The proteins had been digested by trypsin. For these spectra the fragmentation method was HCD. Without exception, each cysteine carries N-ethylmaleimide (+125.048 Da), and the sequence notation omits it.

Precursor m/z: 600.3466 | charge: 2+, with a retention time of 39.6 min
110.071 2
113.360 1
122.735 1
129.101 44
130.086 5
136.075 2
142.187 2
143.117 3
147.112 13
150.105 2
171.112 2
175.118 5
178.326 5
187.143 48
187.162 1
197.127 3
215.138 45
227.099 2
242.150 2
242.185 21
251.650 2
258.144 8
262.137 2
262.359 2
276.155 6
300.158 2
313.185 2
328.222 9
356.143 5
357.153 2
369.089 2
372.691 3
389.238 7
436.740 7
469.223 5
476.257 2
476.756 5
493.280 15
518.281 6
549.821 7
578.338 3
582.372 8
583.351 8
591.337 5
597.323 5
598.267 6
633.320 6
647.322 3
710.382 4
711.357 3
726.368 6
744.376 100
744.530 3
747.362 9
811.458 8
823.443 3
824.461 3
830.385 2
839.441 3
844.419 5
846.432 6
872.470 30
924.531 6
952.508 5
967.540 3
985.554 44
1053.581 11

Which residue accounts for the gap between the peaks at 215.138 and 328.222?
The interval measures 113.084 and matches leucine or isoleucine (L/I), residue mass 113.084.

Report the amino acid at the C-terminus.
Residue: lysine (K).

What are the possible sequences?
TLLKPEELEK (confident)

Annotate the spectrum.
  129.101 y_1-H2O+
  130.086 y_1-NH3+
  147.112 y_1+
  187.143 a_2+
  197.127 b_2-H2O+
  215.138 b_2+
  242.185 internal LK
  258.144 y_2-H2O+
  276.155 y_2+
  328.222 b_3+
  356.143 internal PEE
  372.691 y_6++
  389.238 y_3+
  436.740 y_7++
  493.280 y_8++
  518.281 y_4+
  549.821 y_9++
  591.337 precursor-H2O++
  598.267 internal PEELE
  647.322 y_5+
  726.368 y_6-H2O+
  744.376 y_6+
  811.458 b_7+
  872.470 y_7+
  924.531 b_8+
  967.540 y_8-H2O+
  985.554 y_8+
  1053.581 b_9+